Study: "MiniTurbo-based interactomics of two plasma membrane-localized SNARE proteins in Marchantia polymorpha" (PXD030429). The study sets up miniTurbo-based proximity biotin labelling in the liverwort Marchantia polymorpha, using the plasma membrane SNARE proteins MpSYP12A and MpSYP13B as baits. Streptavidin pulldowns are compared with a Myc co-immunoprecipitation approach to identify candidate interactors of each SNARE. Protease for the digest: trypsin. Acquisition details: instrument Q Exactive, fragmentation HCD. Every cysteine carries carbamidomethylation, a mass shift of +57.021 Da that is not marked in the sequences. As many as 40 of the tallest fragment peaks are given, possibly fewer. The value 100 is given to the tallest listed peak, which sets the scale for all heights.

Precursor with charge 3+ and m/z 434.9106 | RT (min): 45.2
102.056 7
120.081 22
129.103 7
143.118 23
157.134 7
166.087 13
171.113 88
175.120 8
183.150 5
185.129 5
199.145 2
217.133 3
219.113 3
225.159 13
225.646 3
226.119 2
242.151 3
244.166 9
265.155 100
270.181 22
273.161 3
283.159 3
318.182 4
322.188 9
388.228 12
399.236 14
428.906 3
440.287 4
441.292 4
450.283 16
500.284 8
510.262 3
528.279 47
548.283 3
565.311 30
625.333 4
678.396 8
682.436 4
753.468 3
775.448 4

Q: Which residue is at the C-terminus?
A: R = arginine.

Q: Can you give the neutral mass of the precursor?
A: 1301.710 Da, where the mass equals 3 times (m/z − 1.00728).

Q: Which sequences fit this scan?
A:
1. RIEEPLDKFR | 99%

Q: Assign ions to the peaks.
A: immonium E (102.056), immonium F (120.081), y1 (175.120), y3-17^2 (217.133), y3^2 (225.646), y4^2 (283.159), y2 (322.188), y6^2 (388.228), b3 (399.236), precursor-18^3 (428.906), y3 (450.283), a4 (500.284), b4 (528.279), y4-17 (548.283), y4 (565.311), b5 (625.333), y5 (678.396), y6 (775.448)

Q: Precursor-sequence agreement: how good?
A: By calculation the m/z is 434.9103, which means an error of +0.6 ppm.